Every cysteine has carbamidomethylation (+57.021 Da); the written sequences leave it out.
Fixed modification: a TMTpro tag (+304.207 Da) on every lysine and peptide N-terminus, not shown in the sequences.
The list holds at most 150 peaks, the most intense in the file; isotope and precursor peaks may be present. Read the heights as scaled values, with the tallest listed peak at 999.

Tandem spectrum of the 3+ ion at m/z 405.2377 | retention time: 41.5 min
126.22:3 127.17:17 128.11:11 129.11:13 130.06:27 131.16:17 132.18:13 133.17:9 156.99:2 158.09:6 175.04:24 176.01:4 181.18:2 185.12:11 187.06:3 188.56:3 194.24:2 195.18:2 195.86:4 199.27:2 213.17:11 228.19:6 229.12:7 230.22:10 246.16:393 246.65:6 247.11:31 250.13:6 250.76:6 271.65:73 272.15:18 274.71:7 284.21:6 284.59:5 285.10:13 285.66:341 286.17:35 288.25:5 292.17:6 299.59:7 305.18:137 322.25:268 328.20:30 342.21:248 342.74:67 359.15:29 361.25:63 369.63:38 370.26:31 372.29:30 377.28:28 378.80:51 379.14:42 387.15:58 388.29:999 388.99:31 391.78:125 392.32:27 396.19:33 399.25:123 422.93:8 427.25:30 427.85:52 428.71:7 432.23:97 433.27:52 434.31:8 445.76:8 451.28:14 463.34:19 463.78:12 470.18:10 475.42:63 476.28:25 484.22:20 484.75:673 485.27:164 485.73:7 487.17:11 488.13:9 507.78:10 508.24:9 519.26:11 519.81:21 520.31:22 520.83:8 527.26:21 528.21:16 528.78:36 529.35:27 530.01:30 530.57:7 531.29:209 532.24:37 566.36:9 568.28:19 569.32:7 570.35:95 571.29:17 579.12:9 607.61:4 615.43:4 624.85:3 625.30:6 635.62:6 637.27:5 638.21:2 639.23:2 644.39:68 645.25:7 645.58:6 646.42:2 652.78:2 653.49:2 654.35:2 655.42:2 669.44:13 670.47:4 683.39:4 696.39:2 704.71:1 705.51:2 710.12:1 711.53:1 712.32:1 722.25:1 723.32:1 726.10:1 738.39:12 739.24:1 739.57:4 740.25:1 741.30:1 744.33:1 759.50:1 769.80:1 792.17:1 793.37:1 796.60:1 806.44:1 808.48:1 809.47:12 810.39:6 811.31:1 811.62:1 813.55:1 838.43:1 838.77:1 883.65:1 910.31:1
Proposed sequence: AGHLVADAR
Confidence: very strong
Modifications: only the fixed ones
Share of listed intensity explained: 43%
Cleavages seen: 6 of 8
Protein: Cys-tRNA(Pro) deacylase YbaK (KY5_7030, A0A291QKF2)
Protein's organism: Streptomyces formicae
Order not fixed by the main ion series: A1-H3
Explained peaks: 175.04 y(1), 246.16 y(2), 361.25 y(3), 432.23 y(4), 531.29 y(5), 644.39 y(6), 570.35 b(3), 285.66 b(3) 2+, 342.21 b(4) 2+, 427.25 b(6) 2+, 484.75 b(7) 2+, 520.31 b(8) 2+, 399.25 prec-H2O 3+, 532.24 y(5) isotope, 571.29 b(3) isotope, 645.25 y(6) isotope

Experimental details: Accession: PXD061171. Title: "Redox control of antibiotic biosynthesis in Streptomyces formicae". The sample analysed here came from Streptomyces formicae. The sample: material: whole-cell biomass; medium: SFM agar; time: 5 days growth. The sample was digested using trypsin. The mass spectrometer used was Orbitrap Eclipse, with CID as the fragmentation method. Fragment masses are of low resolution, good to about 0.5 m/z.